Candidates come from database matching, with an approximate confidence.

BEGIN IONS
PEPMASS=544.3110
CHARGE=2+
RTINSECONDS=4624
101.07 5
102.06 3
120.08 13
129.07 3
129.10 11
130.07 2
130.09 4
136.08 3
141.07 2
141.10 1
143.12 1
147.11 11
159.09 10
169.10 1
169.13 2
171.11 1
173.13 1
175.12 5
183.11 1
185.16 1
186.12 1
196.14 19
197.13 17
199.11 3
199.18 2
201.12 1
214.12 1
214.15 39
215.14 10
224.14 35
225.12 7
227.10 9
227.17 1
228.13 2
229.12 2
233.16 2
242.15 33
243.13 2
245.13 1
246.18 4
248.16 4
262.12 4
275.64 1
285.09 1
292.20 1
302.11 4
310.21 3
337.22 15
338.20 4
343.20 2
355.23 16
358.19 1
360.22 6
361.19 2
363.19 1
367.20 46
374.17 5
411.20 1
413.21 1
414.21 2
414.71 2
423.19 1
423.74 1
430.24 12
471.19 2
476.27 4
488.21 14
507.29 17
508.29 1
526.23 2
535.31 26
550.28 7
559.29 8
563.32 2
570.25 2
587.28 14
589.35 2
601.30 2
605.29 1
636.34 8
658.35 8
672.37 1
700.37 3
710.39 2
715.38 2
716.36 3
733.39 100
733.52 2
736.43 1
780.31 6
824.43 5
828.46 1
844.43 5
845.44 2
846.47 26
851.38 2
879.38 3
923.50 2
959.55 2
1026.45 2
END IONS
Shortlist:
1. QLIPEFNVK	very strong, 99%
Calculated monoisotopic mass: 1086.6073 Da
Precursor mass error: +0.1 ppm
Bonds covered: 8 of 8
Protein's organism: Marchantia polymorpha
Stretches of unproven order: none
Fragment matches:
- y6, 733.39
- y6(2+), 367.20
- a2, 214.15
- b2-18, 224.14
- b2, 242.15
- precursor-18(2+), 535.31
- y7, 846.47
- y4, 507.29
- b3, 355.23
- b3-18, 337.22
- int. PEFN, 488.21
- int. PEFNV, 587.28
- immonium F, 120.08
- y1, 147.11
- y1-18, 129.10
- int. PE, 227.10
- y5, 636.34
- b2-17, 225.12
- y3, 360.22
- b7-18, 824.43
- a1, 101.07
- int. PEF, 374.17
- y1-17, 130.09
- b3-17, 338.20
- y2, 246.18
- int. FN, 262.12
- int. PE-28, 199.11
- y6-17, 716.36
- immonium E, 102.06
- b6-18, 710.39
- int. LI-28, 199.18
- y6-18, 715.38
- b5-18, 563.32
- y8, 959.55
- y3-17, 343.20
- b8-18, 923.50
- int. FNV, 361.19
- y7-18, 828.46
- int. LI, 227.17
- y6-18(2+), 358.19
- y7(2+), 423.74

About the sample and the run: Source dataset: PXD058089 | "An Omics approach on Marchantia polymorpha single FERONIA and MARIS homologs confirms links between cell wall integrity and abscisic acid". Material from Marchantia polymorpha was analysed. Sample conditions: run type: fraction series; material: thallus with rhizoids; pooled conditions: Tak-1, Tak-2, Mpfer-1, Mpmri-1; extract: strong cation exchange fractionation; fraction: SCX fraction 7. Digestion: trypsin. Acquisition: HCD on Q Exactive Plus.